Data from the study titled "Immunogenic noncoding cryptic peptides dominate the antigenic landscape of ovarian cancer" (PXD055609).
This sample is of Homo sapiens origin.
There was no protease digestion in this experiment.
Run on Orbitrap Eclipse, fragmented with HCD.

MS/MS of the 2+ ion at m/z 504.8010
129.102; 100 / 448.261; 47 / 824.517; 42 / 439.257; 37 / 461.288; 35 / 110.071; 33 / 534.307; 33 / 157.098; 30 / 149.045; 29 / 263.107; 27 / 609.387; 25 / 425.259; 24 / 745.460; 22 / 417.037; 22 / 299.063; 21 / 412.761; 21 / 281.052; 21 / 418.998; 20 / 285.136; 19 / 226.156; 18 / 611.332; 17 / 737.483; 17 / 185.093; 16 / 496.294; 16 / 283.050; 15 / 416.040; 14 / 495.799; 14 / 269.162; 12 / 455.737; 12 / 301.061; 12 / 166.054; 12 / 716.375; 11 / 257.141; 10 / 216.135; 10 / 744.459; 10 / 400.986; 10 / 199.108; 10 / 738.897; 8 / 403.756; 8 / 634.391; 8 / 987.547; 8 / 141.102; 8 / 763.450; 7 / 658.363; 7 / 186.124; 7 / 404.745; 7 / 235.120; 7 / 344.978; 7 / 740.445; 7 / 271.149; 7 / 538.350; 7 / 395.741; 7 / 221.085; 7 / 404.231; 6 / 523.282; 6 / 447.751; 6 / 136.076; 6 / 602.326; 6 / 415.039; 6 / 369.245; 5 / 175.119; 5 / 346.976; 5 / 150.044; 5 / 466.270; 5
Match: SPSKARLHL
Estimated confidence: 0.99
Mods: none; Formula: C44H77N15O12; Error: -0.2 ppm; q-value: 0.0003; Protein: Coagulation factor VIII (F8, P00451); Taxon: Homo sapiens; Neutral mass: 1007.587 Da
Fragment assignments: {"imm. H": 110.071, "a2": 157.098, "b2": 185.093, "y2": 269.162, "y6++": 369.245, "y7-H2O++": 403.756, "y7++": 412.761, "b8++": 439.257, "y8++": 461.288, "p-H2O++": 495.799, "p-NH3++": 496.294, "y4": 538.350, "y5": 609.387, "y6": 737.483, "b7": 740.445, "y7": 824.517}